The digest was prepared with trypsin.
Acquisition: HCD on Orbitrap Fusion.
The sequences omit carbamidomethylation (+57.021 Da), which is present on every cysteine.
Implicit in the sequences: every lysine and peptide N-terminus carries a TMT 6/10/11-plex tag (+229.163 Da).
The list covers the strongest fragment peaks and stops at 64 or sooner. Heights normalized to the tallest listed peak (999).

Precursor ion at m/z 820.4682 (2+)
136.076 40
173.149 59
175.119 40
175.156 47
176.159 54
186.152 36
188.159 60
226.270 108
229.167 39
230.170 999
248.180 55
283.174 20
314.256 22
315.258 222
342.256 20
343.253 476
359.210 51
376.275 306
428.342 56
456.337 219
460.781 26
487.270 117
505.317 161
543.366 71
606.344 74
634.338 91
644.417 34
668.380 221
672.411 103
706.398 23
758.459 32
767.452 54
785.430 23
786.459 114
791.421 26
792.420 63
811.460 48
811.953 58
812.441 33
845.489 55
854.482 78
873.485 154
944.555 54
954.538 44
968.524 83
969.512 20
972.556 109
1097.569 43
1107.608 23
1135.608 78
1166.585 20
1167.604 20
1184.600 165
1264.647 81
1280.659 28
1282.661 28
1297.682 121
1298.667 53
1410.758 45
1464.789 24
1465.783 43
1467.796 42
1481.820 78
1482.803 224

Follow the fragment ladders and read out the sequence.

The precursor's neutral mass is 1638.922 Da, given m/z 820.4682 and charge 2+.

The y series is read from the C-terminus and starts from water plus a proton (19.018):
y1 376.275: +357.257 = K(+229.16)
y2 505.317: +129.042 = E
y3 668.380: +163.063 = Y
y4 767.452: +99.072 = V
y5 854.482: +87.030 = S
y6 968.524: +114.042 = N
y7 1097.569: +129.045 = E
y8 1184.600: +87.031 = S
y9 1297.682: +113.082 = L/I
From: last y ion; to: whole peptide (MH+); difference: 342.25 = L/I with the terminal +229.16

We read the b series from the N-terminus, starting from a proton (1.007):
b1 343.253: +342.246 = L/I with the terminal +229.16
b2 456.337: +113.084 = L/I
b3 543.366: +87.029 = S
b4 672.411: +129.045 = E
b5 786.459: +114.048 = N
b6 873.485: +87.026 = S
b7 972.556: +99.071 = V
b8 1135.608: +163.052 = Y
What is left from the last b ion to MH+ less water: 486.31 = a gap that fits E + K(+229.16) (order open)

Peptide match LISENSVYEK; calc. mass 1638.923 Da. These steps cannot tell L from I.

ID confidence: 99%
Ion assignments: Imm-Y at 136.076, intact tag at 230.170, a1 at 315.258, b1 at 343.253, y1 at 376.275, a2 at 428.342, b2 at 456.337, y2 at 505.317, b3 at 543.366, a4 at 644.417, y3 at 668.380, b4 at 672.411, a5 at 758.459, y4 at 767.452, b5 at 786.459, precursor-H2O^2 at 811.460, precursor-NH3^2 at 811.953, a6 at 845.489, y5 at 854.482, b6 at 873.485, a7 at 944.555, b7-H2O at 954.538, y6 at 968.524, b7 at 972.556, y7 at 1097.569, b8 at 1135.608, y8-H2O at 1166.585, y8 at 1184.600, y9-NH3 at 1280.659, y9 at 1297.682